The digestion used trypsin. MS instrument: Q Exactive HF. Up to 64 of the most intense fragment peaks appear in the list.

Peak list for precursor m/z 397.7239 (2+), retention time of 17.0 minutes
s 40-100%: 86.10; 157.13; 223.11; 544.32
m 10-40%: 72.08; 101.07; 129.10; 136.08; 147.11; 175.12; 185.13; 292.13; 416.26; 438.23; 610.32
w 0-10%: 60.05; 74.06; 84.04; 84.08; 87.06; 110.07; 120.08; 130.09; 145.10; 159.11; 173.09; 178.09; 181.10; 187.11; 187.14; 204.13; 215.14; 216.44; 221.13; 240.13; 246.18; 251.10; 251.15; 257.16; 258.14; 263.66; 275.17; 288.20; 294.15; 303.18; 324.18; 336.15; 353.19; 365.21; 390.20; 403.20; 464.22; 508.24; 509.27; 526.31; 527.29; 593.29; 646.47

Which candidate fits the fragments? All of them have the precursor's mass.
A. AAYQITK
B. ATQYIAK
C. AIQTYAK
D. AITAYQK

(D)
b and y ion matches: 1 for A, 3 for B, 3 for C and 6 for D.

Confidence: 99%
Fragment annotation: immonium T at 74.06, immonium Q-17 at 84.04, immonium K-17 at 84.08, immonium L/I at 86.10, immonium Q at 101.07, y1-18 at 129.10, y1-17 at 130.09, immonium Y at 136.08, internal TA-28 at 145.10, y1 at 147.11, a2 at 157.13, internal TA at 173.09, b2 at 185.13, internal IT-28 at 187.14, internal IT at 215.14, y2-18 at 257.16, y2-17 at 258.14, y2 at 275.17, internal YQ at 292.13, internal TAY at 336.15, y3 at 438.23, y4 at 509.27, y5-17 at 593.29, y5 at 610.32